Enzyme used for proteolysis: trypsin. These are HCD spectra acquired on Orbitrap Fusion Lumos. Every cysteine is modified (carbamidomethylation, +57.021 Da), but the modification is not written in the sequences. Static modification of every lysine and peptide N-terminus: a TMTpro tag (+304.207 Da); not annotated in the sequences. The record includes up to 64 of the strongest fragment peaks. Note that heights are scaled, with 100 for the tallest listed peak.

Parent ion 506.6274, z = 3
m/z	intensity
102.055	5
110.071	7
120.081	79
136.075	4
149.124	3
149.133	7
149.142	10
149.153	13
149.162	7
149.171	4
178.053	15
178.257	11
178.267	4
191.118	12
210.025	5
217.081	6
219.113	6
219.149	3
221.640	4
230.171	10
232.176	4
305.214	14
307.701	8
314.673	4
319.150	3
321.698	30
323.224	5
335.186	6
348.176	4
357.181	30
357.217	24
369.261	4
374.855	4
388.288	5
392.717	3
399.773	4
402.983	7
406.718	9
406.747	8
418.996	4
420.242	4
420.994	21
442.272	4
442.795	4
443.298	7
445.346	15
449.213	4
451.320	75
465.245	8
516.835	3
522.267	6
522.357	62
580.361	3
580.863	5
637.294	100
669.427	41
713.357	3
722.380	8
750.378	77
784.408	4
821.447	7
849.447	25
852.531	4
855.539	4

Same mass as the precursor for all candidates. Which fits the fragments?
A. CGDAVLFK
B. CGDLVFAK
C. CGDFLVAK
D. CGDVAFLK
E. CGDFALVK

Answer B: CGDLVFAK.

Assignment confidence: high, 99%
Ions assigned: {"120.081": "imm F", "191.118": "internal-FA-CO", "219.113": "internal-FA", "305.214": "intact tag", "451.320": "y1", "465.245": "b1", "522.267": "b2", "522.357": "y2", "637.294": "b3", "669.427": "y3", "722.380": "a4", "750.378": "b4", "821.447": "a5", "849.447": "b5"}